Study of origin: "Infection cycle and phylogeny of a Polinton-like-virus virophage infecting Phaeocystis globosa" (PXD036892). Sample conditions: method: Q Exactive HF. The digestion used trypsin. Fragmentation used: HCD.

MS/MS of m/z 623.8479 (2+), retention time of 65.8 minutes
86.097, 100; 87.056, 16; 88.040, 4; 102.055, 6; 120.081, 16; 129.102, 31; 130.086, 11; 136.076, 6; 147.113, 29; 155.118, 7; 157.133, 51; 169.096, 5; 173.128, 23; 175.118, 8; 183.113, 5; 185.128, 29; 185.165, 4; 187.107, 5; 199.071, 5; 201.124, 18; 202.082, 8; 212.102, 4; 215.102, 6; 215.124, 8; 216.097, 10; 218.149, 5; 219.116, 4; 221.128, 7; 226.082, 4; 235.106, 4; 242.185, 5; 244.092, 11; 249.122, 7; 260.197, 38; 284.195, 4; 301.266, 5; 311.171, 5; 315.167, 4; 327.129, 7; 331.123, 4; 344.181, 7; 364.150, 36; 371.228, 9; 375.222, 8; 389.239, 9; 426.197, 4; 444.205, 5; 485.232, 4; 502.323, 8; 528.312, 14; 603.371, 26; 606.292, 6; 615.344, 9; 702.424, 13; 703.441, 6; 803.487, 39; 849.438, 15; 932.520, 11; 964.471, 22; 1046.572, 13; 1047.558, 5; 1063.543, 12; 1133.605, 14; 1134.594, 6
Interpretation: LSNETVTIELK (confidence 99%)
PTMs: none; Calculated mass: 1245.6816 Da; Precursor error: -0.3 ppm; Explained intensity: 55%; Cleavages seen: 9 of 10; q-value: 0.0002; Protein match: Small nuclear ribonucleoprotein Sm D1 (PANT1444_LOCUS1048, A0A7S0H687); Measured neutral mass: 1245.681 Da; Residues the ladder does not order: T5-V6
Fragment matches:
mz,ion
147.113,y1
260.197,y2
389.239,y3
502.323,y4
603.371,y5
803.487,y7
1046.572,y9
1133.605,y10
201.124,b2
315.167,b3
444.205,b4
129.102,y1-18
130.086,y1-17
242.185,y2-18
371.228,y3-18
183.113,b2-18
426.197,b4-18
173.128,a2
202.082,internal SN
216.097,internal NE-28
226.082,internal NE-18
244.092,internal NE
331.123,internal SNE
344.181,internal TIE
86.097,immonium L/I
87.056,immonium N
102.055,immonium E